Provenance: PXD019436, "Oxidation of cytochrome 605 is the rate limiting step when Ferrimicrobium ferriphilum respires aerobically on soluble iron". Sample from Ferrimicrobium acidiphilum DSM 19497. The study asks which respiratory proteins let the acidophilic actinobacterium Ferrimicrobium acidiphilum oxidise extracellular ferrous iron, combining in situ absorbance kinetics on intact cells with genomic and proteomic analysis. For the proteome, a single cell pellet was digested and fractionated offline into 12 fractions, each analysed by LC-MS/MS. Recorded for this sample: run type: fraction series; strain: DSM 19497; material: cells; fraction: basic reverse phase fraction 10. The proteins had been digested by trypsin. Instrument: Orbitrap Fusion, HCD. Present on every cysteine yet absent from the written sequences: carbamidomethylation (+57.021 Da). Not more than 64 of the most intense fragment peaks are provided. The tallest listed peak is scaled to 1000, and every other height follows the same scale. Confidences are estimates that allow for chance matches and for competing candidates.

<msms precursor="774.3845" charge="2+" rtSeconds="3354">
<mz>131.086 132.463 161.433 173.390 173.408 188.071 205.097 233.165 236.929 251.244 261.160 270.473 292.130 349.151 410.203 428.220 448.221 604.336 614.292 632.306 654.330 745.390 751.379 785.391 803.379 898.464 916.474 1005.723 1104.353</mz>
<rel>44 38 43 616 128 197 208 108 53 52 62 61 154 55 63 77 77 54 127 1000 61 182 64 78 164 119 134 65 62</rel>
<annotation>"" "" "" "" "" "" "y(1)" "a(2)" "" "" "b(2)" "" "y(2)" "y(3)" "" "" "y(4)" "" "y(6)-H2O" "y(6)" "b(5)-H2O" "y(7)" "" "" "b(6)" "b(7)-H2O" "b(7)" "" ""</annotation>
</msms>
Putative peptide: LFFTYMLPSVGSW [99%]
Modified residues: none
Formula: C77H106N14O18S
Theoretical neutral mass: 1546.7530 Da
Precursor error: +0.9 ppm
Share of listed intensity explained: 59%
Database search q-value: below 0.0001
Protein: Septum formation-related domain-containing protein (FEAC_27440, A0A0D8FRB0)
Organism: Ferrimicrobium acidiphilum
Neutral mass: 1546.754 Da
Peptide ends: one end was not made by the enzyme
Residues the ladder does not order: L1-F2, F3-M6, P8-S9